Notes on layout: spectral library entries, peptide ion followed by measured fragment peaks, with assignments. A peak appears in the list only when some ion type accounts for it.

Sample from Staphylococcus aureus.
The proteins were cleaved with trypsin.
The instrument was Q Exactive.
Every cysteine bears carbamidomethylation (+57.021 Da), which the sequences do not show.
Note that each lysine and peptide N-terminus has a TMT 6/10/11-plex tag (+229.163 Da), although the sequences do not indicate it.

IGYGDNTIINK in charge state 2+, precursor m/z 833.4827
136.076[2] Y immonium; 230.170[100] whole tag; 315.259[21] a1; 343.254[25] b1; 372.281[3] a2; 376.276[22] y1; 400.276[23] b2; 473.292[4] y2-NH3; 490.319[31] y2; 535.344[9] a3
563.339[11] b3; 603.402[25] y3; 620.360[4] b4; 716.487[8] y4; 735.387[30] b5; 817.534[5] y5; 849.429[9] b6; 914.550[3] y6-NH3; 922.482[6] a7; 931.577[17] y6
932.470[3] b7-H2O; 950.477[17] b7; 1035.567[6] a8; 1045.550[3] b8-H2O; 1046.614[3] y7; 1063.562[17] b8; 1103.625[8] y8; 1176.647[10] b9; 1290.690[7] b10; 1306.685[2] y10-NH3
1323.711[17] y10
Match probability: 0.99

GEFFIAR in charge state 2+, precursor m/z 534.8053
112.087[10] R-NH3 immonium; 120.081[42] F immonium; 157.108[3] y1-H2O; 157.133[2] internal-IA-CO; 158.092[19] y1-NH3; 175.119[75] y1; 185.128[2] internal-IA; 229.129[15] y2-NH3; 230.170[16] whole tag; 233.165[3] internal-FI-CO
246.156[7] y2; 259.196[2] a1; 261.159[2] internal-FI; 267.149[2] internal-FF-CO; 277.118[2] internal-EF; 287.191[5] b1; 295.144[5] internal-FF; 342.213[4] y3-NH3; 359.239[4] y3; 388.239[8] a2
406.175[3] internal-EFF-H2O; 408.227[2] internal-FFI; 416.234[25] b2; 424.185[2] internal-EFF; 489.281[2] y4-NH3; 506.308[5] y4; 563.302[68] b3; 636.349[1] y5-NH3; 653.376[19] y5; 682.375[32] a4
710.370[100] b4; 782.417[3] y6; 795.459[10] a5; 823.454[25] b5; 866.499[2] a6; 894.485[7] b6
Match probability: 0.99

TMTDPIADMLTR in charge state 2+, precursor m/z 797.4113
104.053[5] M immonium; 112.087[2] R-NH3 immonium; 158.092[3] y1-NH3; 175.119[19] y1; 183.149[2] internal-PI-CO; 211.144[2] internal-PI; 230.170[22] whole tag; 259.140[7] y2-NH3; 276.166[3] y2; 282.181[2] internal-PIA
303.223[6] a1; 331.217[13] b1; 372.224[3] y3-NH3; 389.250[2] y3; 397.208[7] internal-DPIA; 434.263[3] a2; 462.258[8] b2; 503.264[2] y4-NH3; 520.291[45] y4; 535.311[2] a3
563.305[6] b3; 641.334[2] internal-PIADML; 660.322[4] b4-H2O; 678.332[73] b4; 860.472[3] a6; 888.469[6] b6; 898.481[3] y8-H2O; 916.491[100] y8; 959.498[3] b7; 1031.517[3] y9
1074.532[23] b8; 1132.566[4] y10; 1205.573[5] b9; 1263.605[6] y11; 1318.657[2] b10
Match probability: 0.99

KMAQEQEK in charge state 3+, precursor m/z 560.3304
230.170[100] whole tag; 376.275[27] y1; 505.318[21] y2; 554.326[9] prec-H2O 3+; 587.427[20] b1; 616.349[8] y3-NH3; 633.376[24] y3; 690.472[17] a2; 718.467[21] b2; 761.509[16] a3
789.505[30] b3; 873.450[7] y5-NH3; 889.569[21] a4; 890.478[12] y5; 917.563[30] b4; 961.513[10] y6; 1018.612[16] a5; 1046.606[30] b5; 1092.555[11] y7; 1146.668[9] a6
1174.664[23] b6; 1303.708[18] b7
Match probability: 0.99